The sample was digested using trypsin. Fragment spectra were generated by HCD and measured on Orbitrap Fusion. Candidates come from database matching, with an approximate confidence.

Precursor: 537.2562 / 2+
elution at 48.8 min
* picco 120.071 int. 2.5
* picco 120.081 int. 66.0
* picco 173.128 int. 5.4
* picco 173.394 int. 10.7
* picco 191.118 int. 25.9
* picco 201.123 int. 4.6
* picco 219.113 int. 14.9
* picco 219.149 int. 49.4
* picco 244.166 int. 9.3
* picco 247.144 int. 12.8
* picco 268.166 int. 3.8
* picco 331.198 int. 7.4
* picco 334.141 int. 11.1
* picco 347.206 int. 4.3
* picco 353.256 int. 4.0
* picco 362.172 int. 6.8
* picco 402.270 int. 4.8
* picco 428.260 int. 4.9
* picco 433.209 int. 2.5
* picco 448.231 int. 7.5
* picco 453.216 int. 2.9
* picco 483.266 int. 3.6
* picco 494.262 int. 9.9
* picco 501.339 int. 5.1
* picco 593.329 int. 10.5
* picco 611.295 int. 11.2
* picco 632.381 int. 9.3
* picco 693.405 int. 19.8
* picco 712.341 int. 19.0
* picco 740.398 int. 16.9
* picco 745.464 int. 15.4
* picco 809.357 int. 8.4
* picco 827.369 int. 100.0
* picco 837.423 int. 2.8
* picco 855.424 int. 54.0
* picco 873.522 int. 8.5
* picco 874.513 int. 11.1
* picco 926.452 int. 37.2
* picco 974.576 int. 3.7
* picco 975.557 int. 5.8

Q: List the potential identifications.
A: FVDTYWSR (0.99)

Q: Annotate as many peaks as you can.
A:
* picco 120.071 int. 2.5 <?>
* picco 120.081 int. 66.0 <immonium F>
* picco 173.128 int. 5.4 <?>
* picco 173.394 int. 10.7 <?>
* picco 191.118 int. 25.9 <?>
* picco 201.123 int. 4.6 <?>
* picco 219.113 int. 14.9 <?>
* picco 219.149 int. 49.4 <a2+>
* picco 244.166 int. 9.3 <?>
* picco 247.144 int. 12.8 <b2+>
* picco 268.166 int. 3.8 <?>
* picco 331.198 int. 7.4 <?>
* picco 334.141 int. 11.1 <?>
* picco 347.206 int. 4.3 <?>
* picco 353.256 int. 4.0 <?>
* picco 362.172 int. 6.8 <b3+>
* picco 402.270 int. 4.8 <?>
* picco 428.260 int. 4.9 <?>
* picco 433.209 int. 2.5 <?>
* picco 448.231 int. 7.5 <y3+>
* picco 453.216 int. 2.9 <?>
* picco 483.266 int. 3.6 <?>
* picco 494.262 int. 9.9 <?>
* picco 501.339 int. 5.1 <?>
* picco 593.329 int. 10.5 <?>
* picco 611.295 int. 11.2 <y4+>
* picco 632.381 int. 9.3 <?>
* picco 693.405 int. 19.8 <?>
* picco 712.341 int. 19.0 <y5+>
* picco 740.398 int. 16.9 <?>
* picco 745.464 int. 15.4 <?>
* picco 809.357 int. 8.4 <y6-H2O+>
* picco 827.369 int. 100.0 <y6+>
* picco 837.423 int. 2.8 <?>
* picco 855.424 int. 54.0 <?>
* picco 873.522 int. 8.5 <?>
* picco 874.513 int. 11.1 <?>
* picco 926.452 int. 37.2 <?>
* picco 974.576 int. 3.7 <?>
* picco 975.557 int. 5.8 <?>
Looks chimeric with: FADFVYSPK (2+), giving 219.113 (b2+), 244.166 (y2+), 331.198 (y3+), 334.141 (b3+), 494.262 (y4+), 593.329 (y5+), 740.398 (y6+), 855.424 (y7+)